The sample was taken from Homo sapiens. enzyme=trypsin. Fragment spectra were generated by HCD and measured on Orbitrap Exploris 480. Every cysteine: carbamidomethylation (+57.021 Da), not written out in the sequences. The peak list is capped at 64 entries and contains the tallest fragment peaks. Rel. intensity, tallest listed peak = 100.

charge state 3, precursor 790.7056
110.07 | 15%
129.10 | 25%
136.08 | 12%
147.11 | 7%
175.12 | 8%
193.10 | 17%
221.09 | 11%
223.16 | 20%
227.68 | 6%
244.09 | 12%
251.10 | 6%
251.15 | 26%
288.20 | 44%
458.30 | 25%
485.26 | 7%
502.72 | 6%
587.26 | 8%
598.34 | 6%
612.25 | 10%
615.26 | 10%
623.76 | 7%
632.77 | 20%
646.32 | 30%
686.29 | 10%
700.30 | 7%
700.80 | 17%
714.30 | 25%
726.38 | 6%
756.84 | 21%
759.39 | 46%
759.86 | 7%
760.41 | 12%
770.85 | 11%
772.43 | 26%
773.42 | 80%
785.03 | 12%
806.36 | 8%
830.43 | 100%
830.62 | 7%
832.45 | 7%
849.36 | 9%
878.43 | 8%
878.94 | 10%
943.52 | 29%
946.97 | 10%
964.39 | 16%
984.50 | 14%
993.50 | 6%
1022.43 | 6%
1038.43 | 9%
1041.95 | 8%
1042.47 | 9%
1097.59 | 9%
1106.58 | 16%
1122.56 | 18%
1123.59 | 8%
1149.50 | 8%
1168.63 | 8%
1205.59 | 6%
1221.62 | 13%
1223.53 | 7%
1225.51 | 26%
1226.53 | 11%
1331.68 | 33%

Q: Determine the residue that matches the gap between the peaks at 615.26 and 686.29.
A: With a residue mass of 71.04, alanine (A) matches the gap of 71.03.

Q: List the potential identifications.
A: GYEQHAYDGKDYIALNEDLR [near certain]

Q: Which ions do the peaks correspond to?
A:
175.12,y1
288.20,y2
646.32,y5
759.39,y6
830.43,y7
943.52,y8
1106.58,y9
1221.62,y10
878.43,y15²⁺
946.97,y16²⁺
221.09,b2
615.26,b5
686.29,b6
849.36,b7
964.39,b8
1149.50,b10
632.77,b11²⁺
714.30,b12²⁺
770.85,b13²⁺
806.36,b14²⁺
1041.95,b18²⁺
1331.68,y11-H2O
623.76,b11-H2O²⁺
193.10,a2
587.26,a5
785.03,precursor-NH3³⁺
244.09,internal NE
110.07,imm(H)
136.08,imm(Y)
878.94,y15²⁺ isotope

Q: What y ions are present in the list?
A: y1, y2, y5, y6, y7, y8, y9, y10, y15 and y16.

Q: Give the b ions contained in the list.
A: b2, b5, b6, b7, b8, b10, b11, b12, b13, b14 and b18.

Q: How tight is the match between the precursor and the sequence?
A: Referenced to the computed m/z of 790.7047, the error is +1.1 ppm.

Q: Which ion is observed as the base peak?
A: At m/z 830.43: y7, corresponding to the last 7 residues (ALNEDLR), charge 1+.